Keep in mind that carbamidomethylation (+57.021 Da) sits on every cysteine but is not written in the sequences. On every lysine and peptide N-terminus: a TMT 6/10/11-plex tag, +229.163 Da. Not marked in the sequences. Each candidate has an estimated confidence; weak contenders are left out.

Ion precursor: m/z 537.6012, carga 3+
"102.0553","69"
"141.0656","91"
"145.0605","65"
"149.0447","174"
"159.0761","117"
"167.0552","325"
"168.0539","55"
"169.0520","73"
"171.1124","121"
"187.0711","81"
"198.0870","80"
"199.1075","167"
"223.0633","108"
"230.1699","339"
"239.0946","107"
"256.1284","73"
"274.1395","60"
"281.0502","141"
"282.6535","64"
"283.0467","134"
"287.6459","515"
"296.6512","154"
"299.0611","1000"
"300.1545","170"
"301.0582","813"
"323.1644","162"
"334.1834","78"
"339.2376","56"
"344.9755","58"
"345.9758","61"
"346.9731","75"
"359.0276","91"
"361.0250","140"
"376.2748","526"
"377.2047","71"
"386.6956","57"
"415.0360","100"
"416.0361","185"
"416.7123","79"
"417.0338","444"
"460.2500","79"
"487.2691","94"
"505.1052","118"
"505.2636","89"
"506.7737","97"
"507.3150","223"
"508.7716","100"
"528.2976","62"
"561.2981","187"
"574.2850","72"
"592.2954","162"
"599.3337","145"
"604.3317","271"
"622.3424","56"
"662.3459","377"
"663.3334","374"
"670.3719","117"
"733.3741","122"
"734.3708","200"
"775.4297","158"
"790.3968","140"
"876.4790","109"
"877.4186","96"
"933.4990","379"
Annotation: imm(E) = 102.06; cleaved tag = 230.17; y1 = 376.27; b1 = 377.20; y5-H2O^2+ = 386.70; b2 = 505.26; y2 = 507.32; b3-CH4SO = 528.30; b3-H2O = 574.29; b3 = 592.30; b4-CH4SO = 599.33; y3 = 604.33; b4 = 663.33; b5-CH4SO = 670.37; y4 = 733.37; b5 = 734.37; y5 = 790.40
Candidate: M[Oxidation]QSAASGEN[Ammonia-loss]MK
Posterior probability: 75%
Precursor neutral mass: 1609.782 Da

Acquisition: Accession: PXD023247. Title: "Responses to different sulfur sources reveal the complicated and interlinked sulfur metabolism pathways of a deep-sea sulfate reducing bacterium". Derived from Oceanidesulfovibrio marinus. The sample: run type: fraction series; strain: CS1; material: cells. Proteins were proteolysed with trypsin. MS/MS on Q Exactive Plus, fragmentation by HCD.